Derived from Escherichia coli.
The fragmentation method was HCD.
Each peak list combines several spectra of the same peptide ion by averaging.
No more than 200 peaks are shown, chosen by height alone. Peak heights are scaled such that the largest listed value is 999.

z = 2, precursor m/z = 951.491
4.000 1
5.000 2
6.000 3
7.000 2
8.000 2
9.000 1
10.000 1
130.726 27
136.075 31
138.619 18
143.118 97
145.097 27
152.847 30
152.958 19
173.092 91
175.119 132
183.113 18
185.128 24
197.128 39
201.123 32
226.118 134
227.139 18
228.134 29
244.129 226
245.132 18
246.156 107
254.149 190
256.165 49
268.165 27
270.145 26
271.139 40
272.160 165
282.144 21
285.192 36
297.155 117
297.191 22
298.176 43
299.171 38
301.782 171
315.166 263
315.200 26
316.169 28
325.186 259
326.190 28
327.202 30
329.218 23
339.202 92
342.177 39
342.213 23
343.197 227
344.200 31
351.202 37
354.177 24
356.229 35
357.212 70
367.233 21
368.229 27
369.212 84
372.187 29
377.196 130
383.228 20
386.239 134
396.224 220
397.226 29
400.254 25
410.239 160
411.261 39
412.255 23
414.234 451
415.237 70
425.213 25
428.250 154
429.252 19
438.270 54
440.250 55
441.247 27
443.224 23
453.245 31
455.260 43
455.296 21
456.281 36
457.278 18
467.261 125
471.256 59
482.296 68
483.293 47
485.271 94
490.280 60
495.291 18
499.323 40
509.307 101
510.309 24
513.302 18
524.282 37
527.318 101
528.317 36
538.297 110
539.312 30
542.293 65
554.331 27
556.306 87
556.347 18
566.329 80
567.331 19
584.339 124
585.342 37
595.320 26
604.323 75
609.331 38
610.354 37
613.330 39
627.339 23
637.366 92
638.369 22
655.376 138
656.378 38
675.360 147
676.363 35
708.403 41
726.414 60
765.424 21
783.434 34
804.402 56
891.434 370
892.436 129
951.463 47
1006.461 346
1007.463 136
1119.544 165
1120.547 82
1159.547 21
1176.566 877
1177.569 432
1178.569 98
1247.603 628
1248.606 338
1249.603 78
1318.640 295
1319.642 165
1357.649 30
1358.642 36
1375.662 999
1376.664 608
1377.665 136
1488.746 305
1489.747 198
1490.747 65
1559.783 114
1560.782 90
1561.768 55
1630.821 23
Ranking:
#1 AVTAALGAAGLDSEANLMAR: 99%
Monoisotopic mass: 1900.9677 Da; Order not fixed by the main ion series: A1-T3
Marked peaks: 175.119 y1, 246.156 y2, 377.196 y3, 490.280 y4, 604.323 y5, 675.360 y6, 804.402 y7, 891.434 y8, 1006.461 y9, 1119.544 y10, 1176.566 y11, 1247.603 y12, 1318.640 y13, 1375.662 y14, 1488.746 y15, 1559.783 y16, 1630.821 y17, 272.160 b3, 343.197 b4, 414.234 b5, 527.318 b6, 584.339 b7, 655.376 b8, 726.414 b9, 783.434 b10, 1159.547 y11-NH3, 1357.649 y14-H2O, 1358.642 y14-NH3, 254.149 b3-H2O, 325.186 b4-H2O, 396.224 b5-H2O, 509.307 b6-H2O, 566.329 b7-H2O, 637.366 b8-H2O, 708.403 b9-H2O, 765.424 b10-H2O, 143.118 a2, 315.200 a4, 386.239 a5, 499.323 a6, 556.347 a7, 145.097 TA-CO internal, 173.092 TA internal, 183.113 VT-H2O internal, 185.128 AL internal, 201.123 VT internal, 226.118 TAA-H2O internal, 228.134 NL internal, 244.129 TAA internal, 245.132 LM internal, 256.165 AAL internal, 299.171 ANL internal, 316.169 LMA internal, 357.212 TAAL internal, 326.190 b4-H2O 13C, 344.200 b4 13C, 397.226 b5-H2O 13C, 415.237 b5 13C, 510.309 b6-H2O 13C, 528.317 b6 13C, 567.331 b7-H2O 13C, 585.342 b7 13C, 638.369 b8-H2O 13C, 656.378 b8 13C, 676.363 y6 13C, 892.436 y8 13C, 1007.463 y9 13C, 1120.547 y10 13C, 1177.569 y11 13C, 1178.569 y11 13C2, 1248.606 y12 13C, 1249.603 y12 13C2, 1319.642 y13 13C, 1376.664 y14 13C, 1377.665 y14 13C2, 1489.747 y15 13C, 1490.747 y15 13C2, 1560.782 y16 13C, 1561.768 y16 13C2